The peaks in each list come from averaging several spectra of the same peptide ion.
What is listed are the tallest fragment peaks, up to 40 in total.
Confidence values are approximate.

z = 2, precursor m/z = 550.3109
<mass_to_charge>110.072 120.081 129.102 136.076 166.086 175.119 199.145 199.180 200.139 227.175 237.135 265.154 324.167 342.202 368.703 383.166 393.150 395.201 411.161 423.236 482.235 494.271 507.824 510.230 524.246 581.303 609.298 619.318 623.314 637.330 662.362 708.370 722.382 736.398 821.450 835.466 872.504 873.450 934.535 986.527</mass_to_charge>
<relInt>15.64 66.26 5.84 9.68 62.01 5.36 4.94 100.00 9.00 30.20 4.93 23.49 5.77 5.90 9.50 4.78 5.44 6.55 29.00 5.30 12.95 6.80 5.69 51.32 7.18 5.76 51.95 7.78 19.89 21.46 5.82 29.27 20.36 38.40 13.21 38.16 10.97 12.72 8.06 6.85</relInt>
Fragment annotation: 166.086 y1 +F, 265.154 y2 +V, 873.450 y8, 986.527 y9 +L, 227.175 b2 +IL, 342.202 b3 +D, 637.330 b6 +ASH, 736.398 b7 +V, 368.703 b7 2+, 835.466 b8 +V, 934.535 b9 +V, 619.318 b6-H2O, 199.180 a2, 199.145 internal VV, 237.135 internal HV, 324.167 internal SHV, 395.201 internal ASHV, 411.161 internal DASH, 423.236 internal SHVV, 110.072 Imm-H, 120.081 Imm-F
Assignment: ILDASHVVVF
Probability correct: 99%
Modified residues: none | Molecular formula: C52H82N12O14 | Bond coverage: 7 of 9

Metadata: The analysed material came from Escherichia coli. MS2 fragmentation method: HCD.